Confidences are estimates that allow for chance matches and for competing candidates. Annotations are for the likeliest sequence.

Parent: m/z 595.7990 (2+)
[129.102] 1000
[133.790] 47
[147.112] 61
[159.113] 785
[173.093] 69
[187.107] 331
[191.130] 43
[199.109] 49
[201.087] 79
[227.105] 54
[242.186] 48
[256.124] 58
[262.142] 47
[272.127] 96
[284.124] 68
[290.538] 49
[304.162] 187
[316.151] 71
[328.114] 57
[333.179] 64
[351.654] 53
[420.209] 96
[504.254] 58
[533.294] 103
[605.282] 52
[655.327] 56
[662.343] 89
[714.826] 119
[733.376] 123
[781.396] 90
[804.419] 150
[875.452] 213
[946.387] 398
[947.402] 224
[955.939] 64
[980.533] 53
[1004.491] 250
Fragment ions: 262.142: y2 +KD, 333.179: y3 +A, 420.209: y4 +S, 533.294: y5 +L, 662.343: y6 +E, 733.376: y7 +A, 804.419: y8 +A, 875.452: y9 +A, 1004.491: y10 +E, 187.107: b2 +SV, 316.151: b3 +E, 159.113: a2, 173.093: int. EA-CO, 201.087: int. EA, 272.127: int. EAA
Shortlist: {"SVEAAAELSAKD": "99%"}
PTMs: none | Formula: C49H83N13O21 | Calculated monoisotopic mass: 1189.5826 Da | Precursor error: +0.7 ppm | Bonds covered: 9 of 11 | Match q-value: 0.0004 | From protein: Parathymosin (Ptms, Q9D0J8) | Species: Mus musculus

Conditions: In terms of species, the sample is from Mus musculus. Digested with trypsin. Acquisition details: instrument Orbitrap Exploris 480, fragmentation HCD.